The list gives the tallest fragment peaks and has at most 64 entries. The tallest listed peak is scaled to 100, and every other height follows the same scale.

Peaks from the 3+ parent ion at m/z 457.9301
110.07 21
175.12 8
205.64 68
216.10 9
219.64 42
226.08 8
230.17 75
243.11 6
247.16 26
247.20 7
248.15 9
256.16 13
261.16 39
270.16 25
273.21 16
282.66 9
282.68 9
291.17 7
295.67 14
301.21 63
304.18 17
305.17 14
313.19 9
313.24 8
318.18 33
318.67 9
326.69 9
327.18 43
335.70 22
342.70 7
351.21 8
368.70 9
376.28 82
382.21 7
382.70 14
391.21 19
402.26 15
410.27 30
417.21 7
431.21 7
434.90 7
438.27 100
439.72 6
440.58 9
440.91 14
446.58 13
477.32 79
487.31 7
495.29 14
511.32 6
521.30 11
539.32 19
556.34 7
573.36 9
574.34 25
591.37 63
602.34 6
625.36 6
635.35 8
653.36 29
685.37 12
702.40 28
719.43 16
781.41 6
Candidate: (tmt)-AHTNQNTK(tmt)
Estimated probability: 99%
Formula: C52[13C]8H100N16[15N]2O18
Precursor error: +0.9 ppm
Matched intensity: 71%
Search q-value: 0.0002
Order taken from the database: none
Explained peaks:
110.07 21 H immonium
175.12 8 unassigned
205.64 68 unassigned
216.10 9 int TN
219.64 42 b2 2+
226.08 8 unassigned
230.17 75 tag ion
243.11 6 int NQ
247.16 26 unassigned
247.20 7 unassigned
248.15 9 unassigned
256.16 13 unassigned
261.16 39 b3-H2O 2+
270.16 25 b3 2+
273.21 16 a1
282.66 9 unassigned
282.68 9 unassigned
291.17 7 unassigned
295.67 14 unassigned
301.21 63 b1
304.18 17 unassigned
305.17 14 unassigned
313.19 9 unassigned
313.24 8 unassigned
318.18 33 b4-H2O 2+
318.67 9 b4-NH3 2+
326.69 9 unassigned
327.18 43 b4 2+
335.70 22 unassigned
342.70 7 unassigned
351.21 8 y4-H2O 2+
368.70 9 unassigned
376.28 82 y1
382.21 7 b5-H2O 2+
382.70 14 b5-NH3 2+
391.21 19 b5 2+
402.26 15 unassigned
410.27 30 a2
417.21 7 unassigned
431.21 7 unassigned
434.90 7 unassigned
438.27 100 b2
439.72 6 b6-NH3 2+
440.58 9 unassigned
440.91 14 unassigned
446.58 13 unassigned
477.32 79 y2
487.31 7 unassigned
495.29 14 unassigned
511.32 6 a3
521.30 11 b3-H2O
539.32 19 b3
556.34 7 unassigned
573.36 9 y3-H2O
574.34 25 y3-NH3
591.37 63 y3
602.34 6 unassigned
625.36 6 a4
635.35 8 b4-H2O
653.36 29 b4
685.37 12 unassigned
702.40 28 y4-NH3
719.43 16 y4
781.41 6 b5

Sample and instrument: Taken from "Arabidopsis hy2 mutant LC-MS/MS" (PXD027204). The sample material stems from Arabidopsis thaliana. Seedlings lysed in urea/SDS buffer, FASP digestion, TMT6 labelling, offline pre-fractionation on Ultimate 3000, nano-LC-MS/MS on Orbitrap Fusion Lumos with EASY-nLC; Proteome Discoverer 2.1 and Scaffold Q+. Experimental condition: strain: Col-4; material: seedlings; genotype: wild type; medium: half-strength Murashige and Skoog, 1% sucrose, agar; fraction: 5. Proteins were proteolysed with trypsin. Instrument: Orbitrap Fusion Lumos (fragmentation by HCD).